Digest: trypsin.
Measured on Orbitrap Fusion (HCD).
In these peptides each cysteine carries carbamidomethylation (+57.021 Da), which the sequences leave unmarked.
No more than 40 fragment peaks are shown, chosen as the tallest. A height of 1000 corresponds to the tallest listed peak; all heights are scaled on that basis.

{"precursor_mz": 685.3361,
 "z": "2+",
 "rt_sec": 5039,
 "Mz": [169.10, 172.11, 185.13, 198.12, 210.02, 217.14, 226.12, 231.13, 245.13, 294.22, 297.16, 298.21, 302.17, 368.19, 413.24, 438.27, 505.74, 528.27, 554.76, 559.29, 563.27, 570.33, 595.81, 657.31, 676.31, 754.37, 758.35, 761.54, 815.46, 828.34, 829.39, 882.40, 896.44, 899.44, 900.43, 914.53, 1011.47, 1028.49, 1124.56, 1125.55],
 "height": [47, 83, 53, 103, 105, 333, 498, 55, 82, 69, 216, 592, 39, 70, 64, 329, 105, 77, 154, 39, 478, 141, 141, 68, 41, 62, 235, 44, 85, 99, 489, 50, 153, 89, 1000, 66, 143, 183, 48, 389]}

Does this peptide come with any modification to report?
Yes. On the peptide: a heavy SILAC label on R12.

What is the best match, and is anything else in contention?
MLPQAATEDDIR[Label:13C(6)15N(4)]
Reliability: 99%

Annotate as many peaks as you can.
y1 185.13
int(PQ-CO) 198.12
a2 217.14
int(PQ) 226.12
b2 245.13
int(PQA) 297.16
y2 298.21
int(PQAA) 368.19
y3 413.24
y9-H2O++ 505.74
y4 528.27
y10-NH3++ 554.76
y10++ 563.27
y5 657.31
y6 758.35
y7 829.39
y8 900.43
y9-NH3 1011.47
y9 1028.49
y10 1125.55

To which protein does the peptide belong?
RNA-binding protein 10 (RBM10, P98175), residues 135 to 146.